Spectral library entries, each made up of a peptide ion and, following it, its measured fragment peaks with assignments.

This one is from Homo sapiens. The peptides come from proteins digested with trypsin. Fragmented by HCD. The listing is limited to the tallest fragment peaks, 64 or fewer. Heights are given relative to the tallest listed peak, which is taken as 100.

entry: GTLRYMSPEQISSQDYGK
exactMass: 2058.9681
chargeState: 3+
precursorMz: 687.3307
|ProductMz|abundance [%]|Annotation|
|:---|:---|:---|
|784.346|100|y7|
|809.397|71|b7|
|1035.495|35|b9|
|897.429|32|y8|
|355.161|29|int(PEQ)|
|697.315|29|y6|
|1163.548|25|b10|
|722.366|25|b6|
|227.103|24|int(PE)|
|201.123|22|int(IS)|
|367.197|21|y3|
|147.113|18|y1|
|504.244|17|y9-H2O^2|
|582.276|16|b10^2|
|791.384|16|b7-H2O|
|626.292|14|y11^2|
|766.867|14||
|1008.458|13|y9-NH3|
|1025.478|12|y9|
|482.224|12|y4|
|573.277|12|b10-H2O^2|
|673.831|11|b12-NH3^2|
|204.134|10|y2|
|199.108|10|int(PE-CO)|
|509.243|10|b9-H2O^2|
|453.728|10|b8^2|
|101.071|10|imm Q|
|617.780|10|y11-NH3^2|
|781.392|10||
|136.076|10|imm Y|
|444.724|9|b8-H2O^2|
|323.686|9||
|129.102|8|y1-H2O|
|624.301|8||
|916.937|6||
|610.280|5|y5|
|418.158|5|int(SSQD)|
|669.814|5|y12^2|
|229.119|5||
|1007.482|5|y9-H2O|
|187.108|5|y2-NH3|
|202.083|5||
|518.252|4|b9^2|
|234.145|4||
|130.086|4|y1-NH3|
|428.262|4|b4|
|894.904|4|y15^2|
|216.099|4|int(SQ)|
|226.119|4||
|632.394|4||
|396.196|4|b7-H2O^2|
|815.425|3||
|639.329|3||
|638.821|3|b11^2|
|159.076|3|b2|
|629.816|3|b11-H2O^2|
|1247.590|3||
|214.155|3||
|725.823|3||
|129.066|3||
|314.134|3|int(SPE)|
|295.109|3|int(YM)|
|141.103|3||
|360.144|3||
//
Confidence in the match: 99%

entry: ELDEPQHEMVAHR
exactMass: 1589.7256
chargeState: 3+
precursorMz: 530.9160
|ProductMz|abundance [%]|Annotation|
|:---|:---|:---|
|215.139|100|a2|
|552.769|80|y9^2|
|197.128|76||
|879.419|65|y7|
|742.365|58|y6|
|175.119|58|y1|
|613.323|58|y5|
|245.077|50|int(DE)|
|440.218|50|y7^2|
|225.124|45|b2-H2O|
|383.216|44|y3|
|129.103|40||
|110.072|38|imm H|
|482.283|37|y4|
|253.141|33||
|226.119|31|int(PQ)|
|535.251|30||
|185.056|28||
|495.241|27|y8-H2O^2|
|509.241|26||
|818.421|20||
|440.714|14||
|666.329|14||
|249.098|13||
|129.066|13||
|147.113|12||
|243.133|11|b2|
|340.151|10|b3-H2O|
|614.318|10||
|675.319|10||
|115.087|10||
|674.806|10|y11^2|
|601.328|9||
|130.086|9||
|1338.314|9||
|136.076|9||
|521.777|8||
|608.288|8|y10-H2O^2|
|947.380|8||
|221.103|8||
|201.124|7||
|468.239|7||
|447.361|7||
|731.860|7||
|667.316|7||
|418.335|6||
|246.076|6||
|418.537|6||
|244.165|6||
|240.100|6||
|120.081|5||
|259.658|5||
|209.101|5|int(AH)|
|195.086|5||
|141.067|5||
|111.840|5||
|129.111|5||
|145.098|4||
|130.050|4||
|130.463|4||
|122.081|4||
|129.057|3||
|130.436|3||
//
Confidence in the match: 99%